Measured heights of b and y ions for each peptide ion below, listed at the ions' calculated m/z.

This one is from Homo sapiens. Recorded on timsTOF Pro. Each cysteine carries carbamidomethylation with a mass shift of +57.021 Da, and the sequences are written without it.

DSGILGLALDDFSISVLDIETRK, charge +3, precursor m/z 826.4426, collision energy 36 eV
260.09(66) = b3
373.17(37) = b4
486.26(37) = b5
646.39(29) = y5
656.36(68) = b7
727.40(46) = b8
819.42(49) = y14++
874.50(40) = y7
875.96(59) = y15++
911.48(83) = y16++
1053.08(100) = y19++

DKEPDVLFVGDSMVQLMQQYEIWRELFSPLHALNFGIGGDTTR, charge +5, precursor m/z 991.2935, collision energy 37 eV
373.17(78) = b3
399.21(83) = b7++
522.27(100) = b9++
684.32(78) = b6
717.33(11) = b13++
797.40(44) = b7
828.43(63) = y16++
830.90(85) = b15++
887.44(89) = b16++
1037.50(47) = y10
1221.62(47) = y12

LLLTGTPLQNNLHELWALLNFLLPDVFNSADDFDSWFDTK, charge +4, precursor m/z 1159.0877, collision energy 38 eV
227.18(90) = b2
363.19(72) = y3
441.31(23) = b4
498.33(56) = b5
510.26(59) = y4
696.34(59) = y5
774.32(78) = y13++
783.37(86) = y6
829.47(100) = b15++
847.85(98) = y14++
898.39(25) = y7
958.03(71) = b17++
1003.43(83) = y17++
1014.57(72) = b18++
1045.46(98) = y8
1071.11(51) = b19++
1128.13(8) = b20++
1160.49(87) = y9
1190.04(84) = y20++
1201.67(98) = b21++
1258.21(28) = b22++
1275.52(41) = y10
1314.75(81) = b23++
1346.55(58) = y11
1433.59(77) = y12

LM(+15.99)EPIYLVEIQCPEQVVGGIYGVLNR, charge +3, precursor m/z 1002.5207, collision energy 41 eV
721.40(100) = y6
750.91(84) = y14++
834.48(40) = y7
891.50(75) = y8
948.53(38) = y9
1047.59(71) = y10

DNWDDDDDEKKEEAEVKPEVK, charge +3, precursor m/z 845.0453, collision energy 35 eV
472.28(74) = y4
600.37(80) = y5
753.29(43) = b12++
828.48(100) = y7
829.44(86) = y14++
1031.43(26) = b17++
1059.49(84) = y18++
1152.53(61) = y19++
1157.60(16) = y10

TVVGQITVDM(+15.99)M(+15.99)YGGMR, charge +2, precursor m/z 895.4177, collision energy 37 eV
201.12(100) = b2
300.19(53) = b3
306.16(41) = y2
357.21(81) = b4
420.20(66) = y4
485.27(67) = b5
583.27(83) = y5
598.36(80) = b6
699.40(67) = b7
730.30(54) = y6
798.47(81) = b8
877.34(79) = y7
913.50(77) = b9
992.36(82) = y8
1060.53(44) = b10
1091.43(42) = y9
1192.48(34) = y10
1305.56(52) = y11
1490.64(22) = y13

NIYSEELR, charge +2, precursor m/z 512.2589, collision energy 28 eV
228.13(41) = b2
288.20(27) = y2
417.25(41) = y3
546.29(20) = y4
633.32(66) = y5
796.38(100) = y6
909.47(29) = y7

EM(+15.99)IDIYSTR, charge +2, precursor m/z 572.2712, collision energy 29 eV
276.17(67) = y2
277.09(28) = b2
363.20(26) = y3
505.20(28) = b4
526.26(100) = y4
618.28(13) = b5
639.35(27) = y5
754.37(59) = y6
867.46(39) = y7

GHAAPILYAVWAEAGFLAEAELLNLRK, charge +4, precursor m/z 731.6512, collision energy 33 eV
303.21(22) = y2
330.70(44) = b7++
337.16(42) = b4
412.23(46) = b8++
434.21(27) = b5
447.75(57) = b9++
497.28(26) = b10++
530.34(29) = y4
543.32(37) = y9++
547.30(52) = b6
578.84(6) = y10++
590.32(25) = b11++
625.84(18) = b12++
635.38(26) = y11++
643.42(17) = y5
660.38(100) = b7
708.91(33) = y12++
737.42(20) = y13++
756.51(15) = y6
772.94(21) = y14++
823.45(16) = b8
837.46(21) = y15++
872.98(78) = y16++
885.55(21) = y7
894.48(41) = b9
956.59(29) = y8
966.02(23) = y17++
993.55(5) = b10
1015.56(36) = y18++
1051.08(19) = y19++
1085.63(25) = y9
1132.61(32) = y20++
1156.67(12) = y10
1269.75(25) = y11
1473.84(5) = y13

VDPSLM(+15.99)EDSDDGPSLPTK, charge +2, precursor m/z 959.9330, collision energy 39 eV
345.21(93) = y3
399.19(28) = b4
458.30(68) = y4
512.27(100) = b5
659.31(7) = b6
699.40(75) = y7
788.35(49) = b7
814.43(22) = y8
903.38(79) = b8
1016.49(50) = y10
1260.56(30) = y12
1407.59(49) = y13

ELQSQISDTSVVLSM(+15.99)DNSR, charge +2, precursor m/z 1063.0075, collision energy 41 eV
243.13(19) = b2
262.15(31) = y2
371.19(40) = b3
376.19(31) = y3
458.22(73) = b4
491.22(49) = y4
586.28(48) = b5
638.26(28) = y5
699.37(24) = b6
725.29(100) = y6
786.40(20) = b7
838.37(71) = y7
901.43(32) = b8
937.44(9) = y8
1002.47(36) = b9
1036.51(16) = y9
1089.51(13) = b10
1123.54(9) = y10
1188.57(16) = b11
1224.59(16) = y11
1287.64(4) = b12
1339.62(13) = y12
1400.73(13) = b13
1426.65(13) = y13
1539.73(27) = y14

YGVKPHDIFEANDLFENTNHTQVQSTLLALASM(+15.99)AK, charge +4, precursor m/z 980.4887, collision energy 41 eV
365.19(28) = y3
399.20(54) = b7++
523.25(100) = y5
529.28(61) = b9++
636.34(28) = y6
674.88(47) = y13++
682.37(31) = b6
686.34(50) = b12++
707.38(39) = y7
743.85(68) = b13++
820.46(21) = y8
910.48(33) = b8
914.98(9) = y17++
933.54(39) = y9
938.45(36) = b16++
1022.53(18) = y19++
1057.55(24) = b9
1121.62(24) = y11

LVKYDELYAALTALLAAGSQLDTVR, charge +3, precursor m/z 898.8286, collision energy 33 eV
548.29(22) = b9++
726.39(100) = b13++
731.40(45) = y6
875.00(8) = b16++
875.46(49) = y8
910.51(8) = b17++
946.50(35) = y9
982.54(79) = b19++
1095.57(23) = b9
1130.62(64) = y11
1243.70(44) = y12